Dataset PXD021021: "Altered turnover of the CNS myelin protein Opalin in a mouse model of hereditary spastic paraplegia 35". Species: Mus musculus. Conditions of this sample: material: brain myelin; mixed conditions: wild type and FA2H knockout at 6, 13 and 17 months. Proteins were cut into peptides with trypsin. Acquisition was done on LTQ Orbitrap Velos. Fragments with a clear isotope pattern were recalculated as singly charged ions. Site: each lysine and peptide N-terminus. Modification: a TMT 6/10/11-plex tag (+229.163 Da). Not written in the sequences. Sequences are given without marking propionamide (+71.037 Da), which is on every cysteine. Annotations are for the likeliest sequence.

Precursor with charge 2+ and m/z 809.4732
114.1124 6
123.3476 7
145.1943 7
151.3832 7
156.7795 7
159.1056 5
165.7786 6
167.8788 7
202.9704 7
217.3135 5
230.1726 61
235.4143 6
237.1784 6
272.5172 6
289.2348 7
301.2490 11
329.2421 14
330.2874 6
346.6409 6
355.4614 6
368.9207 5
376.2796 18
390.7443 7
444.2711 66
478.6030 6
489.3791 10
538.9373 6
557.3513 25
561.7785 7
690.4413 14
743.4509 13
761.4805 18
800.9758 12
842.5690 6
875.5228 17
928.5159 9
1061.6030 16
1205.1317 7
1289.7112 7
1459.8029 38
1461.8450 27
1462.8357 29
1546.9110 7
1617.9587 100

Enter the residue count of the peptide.
Residue count: 10.

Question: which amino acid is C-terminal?
K (lysine).

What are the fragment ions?
1617.96: precursor, 444.27: b(2), 230.17: intact tag, 557.35: b(3), 761.48: y(5), 376.28: y(1), 875.52: y(6), 1061.60: y(7), 690.44: y(4), 329.24: b(1), 301.25: a(1), 928.52: b(6), 1289.71: y(9)

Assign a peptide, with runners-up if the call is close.
VDLWNASNLK, 99%

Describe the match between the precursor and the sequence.
The calculated m/z is 809.4719, so the error is +1.6 ppm.

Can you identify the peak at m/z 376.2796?
m/z 376.2796: y(1), the last residue (K), charge 1+.

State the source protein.
Ras GTPase-activating protein 3 (Rasa3, Q60790), residues 228 to 237.

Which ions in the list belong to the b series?
b1, b2, b3 and b6.